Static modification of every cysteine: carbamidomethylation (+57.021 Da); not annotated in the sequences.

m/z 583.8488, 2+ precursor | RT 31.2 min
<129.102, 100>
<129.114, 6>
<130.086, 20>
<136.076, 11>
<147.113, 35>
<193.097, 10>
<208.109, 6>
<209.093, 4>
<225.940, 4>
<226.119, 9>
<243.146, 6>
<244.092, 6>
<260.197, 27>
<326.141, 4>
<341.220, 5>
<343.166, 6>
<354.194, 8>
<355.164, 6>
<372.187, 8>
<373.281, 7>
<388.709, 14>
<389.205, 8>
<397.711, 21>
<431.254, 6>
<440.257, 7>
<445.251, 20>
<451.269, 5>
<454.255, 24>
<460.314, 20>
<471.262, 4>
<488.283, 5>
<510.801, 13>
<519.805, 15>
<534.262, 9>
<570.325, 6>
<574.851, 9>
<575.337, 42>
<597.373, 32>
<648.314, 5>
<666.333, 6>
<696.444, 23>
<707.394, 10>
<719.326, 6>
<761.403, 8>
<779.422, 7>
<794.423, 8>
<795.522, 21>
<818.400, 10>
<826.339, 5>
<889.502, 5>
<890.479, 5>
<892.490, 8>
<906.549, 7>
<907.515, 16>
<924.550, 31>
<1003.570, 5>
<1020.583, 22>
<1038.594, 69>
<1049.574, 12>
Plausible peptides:
1. KNEVVHSLLK (99%)
Chemical formula: C52H91N15O15 | Theoretical neutral mass: 1165.6819 Da | Error: +1.0 ppm | Backbone bonds with an ion: 9 of 9 | Protein: Vitellogenin domain-containing protein (RvY_01091-1, A0A1D1UL60) | Position in protein: 2550-2559 | Protein's organism: Ramazzottius varieornatus
Peak annotations: y1-H2O (129.102); y1-NH3 (130.086); y1 (147.113); b2-NH3 (226.119); b2 (243.146); internal-NE (244.092); y2 (260.197); b6(2+) (354.194); b3-NH3 (355.164); b3 (372.187); y3 (373.281); b7-H2O(2+) (388.709); b7-NH3(2+) (389.205); b7(2+) (397.711); b8-H2O(2+) (445.251); internal-HSLL (451.269); b8(2+) (454.255); y4 (460.314); b4 (471.262); b9(2+) (510.801); y9(2+) (519.805); b5 (570.325); prec-H2O(2+) (574.851); prec-NH3(2+) (575.337); y5 (597.373); y6 (696.444); b6 (707.394); b7 (794.423); y7 (795.522); b8-H2O (889.502); b8-NH3 (890.479); y8-H2O (906.549); b8 (907.515); y8 (924.550); b9-NH3 (1003.570); b9 (1020.583); y9 (1038.594)

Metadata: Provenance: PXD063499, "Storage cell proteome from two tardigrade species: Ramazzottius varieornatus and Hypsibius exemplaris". The study covers Ramazzottius varieornatus and Hypsibius exemplaris. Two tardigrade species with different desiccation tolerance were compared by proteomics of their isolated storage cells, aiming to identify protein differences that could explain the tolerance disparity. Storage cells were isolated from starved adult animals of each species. The sample: material: storage cells; treatment: starved 48 h. For digestion, trypsin was used. Mass spectrometer Orbitrap Exploris 480, fragmentation HCD.